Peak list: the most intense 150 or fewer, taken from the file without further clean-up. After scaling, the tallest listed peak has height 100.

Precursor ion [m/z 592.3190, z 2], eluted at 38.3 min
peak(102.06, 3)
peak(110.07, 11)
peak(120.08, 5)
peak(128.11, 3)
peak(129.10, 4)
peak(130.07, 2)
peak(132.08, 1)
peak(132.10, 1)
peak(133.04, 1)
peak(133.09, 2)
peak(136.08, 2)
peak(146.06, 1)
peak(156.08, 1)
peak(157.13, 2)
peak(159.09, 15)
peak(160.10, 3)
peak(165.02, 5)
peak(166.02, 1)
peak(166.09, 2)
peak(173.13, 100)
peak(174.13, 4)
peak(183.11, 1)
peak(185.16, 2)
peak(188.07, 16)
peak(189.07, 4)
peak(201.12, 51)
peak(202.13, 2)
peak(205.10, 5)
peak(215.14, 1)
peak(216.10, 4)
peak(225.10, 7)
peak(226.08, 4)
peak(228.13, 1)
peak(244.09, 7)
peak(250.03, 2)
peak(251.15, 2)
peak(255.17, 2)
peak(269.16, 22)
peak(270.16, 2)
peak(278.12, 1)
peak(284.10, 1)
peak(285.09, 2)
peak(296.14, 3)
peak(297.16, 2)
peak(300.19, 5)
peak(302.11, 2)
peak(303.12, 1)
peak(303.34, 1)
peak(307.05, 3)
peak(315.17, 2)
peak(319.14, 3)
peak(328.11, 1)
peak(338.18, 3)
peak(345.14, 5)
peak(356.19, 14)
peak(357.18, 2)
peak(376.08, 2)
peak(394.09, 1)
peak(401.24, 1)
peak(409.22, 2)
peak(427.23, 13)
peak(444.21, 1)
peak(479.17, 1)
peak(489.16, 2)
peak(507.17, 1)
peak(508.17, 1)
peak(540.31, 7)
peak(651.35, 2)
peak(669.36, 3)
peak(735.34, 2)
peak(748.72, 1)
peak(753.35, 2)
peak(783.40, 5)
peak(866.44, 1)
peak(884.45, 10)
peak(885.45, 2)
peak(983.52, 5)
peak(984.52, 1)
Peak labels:
132.10 → y1
269.16 → y2
356.19 → y3
427.23 → y4
540.31 → y5
669.36 → y6
783.40 → y7
884.45 → y8
983.52 → y9
201.12 → b2
300.19 → b3
401.24 → b4
251.15 → y2-H2O
338.18 → y3-H2O
409.22 → y4-H2O
651.35 → y6-H2O
866.44 → y8-H2O
183.11 → b2-H2O
173.13 → a2
216.10 → int TN
225.10 → int SH
226.08 → int NE-H2O
244.09 → int NE
278.12 → int ASH-H2O
296.14 → int ASH
297.16 → int VTN-H2O
315.17 → int VTN
345.14 → int TNE
357.18 → int NEI
444.21 → int VTNE
102.06 → E immonium
110.07 → H immonium
174.13 → a2 M+1
202.13 → b2 M+1
270.16 → y2 M+1
885.45 → y8 M+1
984.52 → y9 M+1
Ranked matches:
1. SLVTNEIASHL (99%)
Chemical formula: C51H86N14O18
Calculated mass: 1182.6245 Da
Cleavages seen: 9 of 10
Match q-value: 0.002
Measured neutral mass: 1182.623 Da
Peptide ends: one end was not made by the enzyme
Residues the ladder does not order: S1-L2

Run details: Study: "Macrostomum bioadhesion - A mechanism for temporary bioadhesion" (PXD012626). Sample source (organism): Macrostomum lignano. Experimental condition: strain: DV1; material: adhesive footprints. The digestion used chymotrypsin. Fragment spectra were generated by HCD and measured on Q Exactive.